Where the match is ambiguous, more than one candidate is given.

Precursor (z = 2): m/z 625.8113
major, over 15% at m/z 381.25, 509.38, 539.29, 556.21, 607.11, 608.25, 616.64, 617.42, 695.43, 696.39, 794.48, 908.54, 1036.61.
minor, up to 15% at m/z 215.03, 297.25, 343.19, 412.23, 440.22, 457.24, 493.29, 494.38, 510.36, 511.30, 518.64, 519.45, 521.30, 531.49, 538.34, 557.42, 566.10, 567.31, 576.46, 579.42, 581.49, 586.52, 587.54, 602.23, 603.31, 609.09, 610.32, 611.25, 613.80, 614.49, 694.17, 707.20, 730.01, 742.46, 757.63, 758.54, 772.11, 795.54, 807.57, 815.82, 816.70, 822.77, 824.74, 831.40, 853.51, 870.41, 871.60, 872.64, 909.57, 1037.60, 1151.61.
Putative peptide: VDGANVWQSFK
Assignment confidence: almost certain
Modifications: none | Formula: C57H83N15O17 | Monoisotopic mass: 1249.6091 Da | Error: -0.9 ppm | Order not fixed by the main ion series: G3-A4, S9-K11
Labelled peaks: 695.43 is y(5), 616.64 is precursor-H2O 2+, 908.54 is y(7), 1036.61 is y(9), 794.48 is y(6), 696.39 is y(5) M+1, 509.38 is y(4), 381.25 is y(3), 556.21 is b(6), 539.29 is b(6)-NH3, 909.57 is y(7) M+1, 1037.60 is y(9) M+1, 795.54 is y(6) M+1, 870.41 is b(8), 538.34 is b(6)-H2O, 576.46 is y(10) 2+, 510.36 is y(4) M+1, 440.22 is b(5)-NH3, 457.24 is b(5), 742.46 is b(7), 871.60 is b(8) M+1, 215.03 is b(2), 343.19 is b(4), 853.51 is b(8)-NH3, 1151.61 is y(10)

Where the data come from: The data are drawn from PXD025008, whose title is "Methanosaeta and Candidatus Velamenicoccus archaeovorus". Recorded for this sample: run type: fraction series; organism: Methanosaeta and Candidatus Velamenicoccus archaeovorus (enrichment culture); material: cells; medium: methanogenic medium with limonene as carbon source; extract: 10 000 S pellet (10kS cells); fraction: gel slice 02. Proteolysis was carried out with trypsin. Tandem mass spectra were obtained on LTQ Orbitrap Velos by means of CID fragmentation. MS2 resolution: low (0.5 m/z tolerance).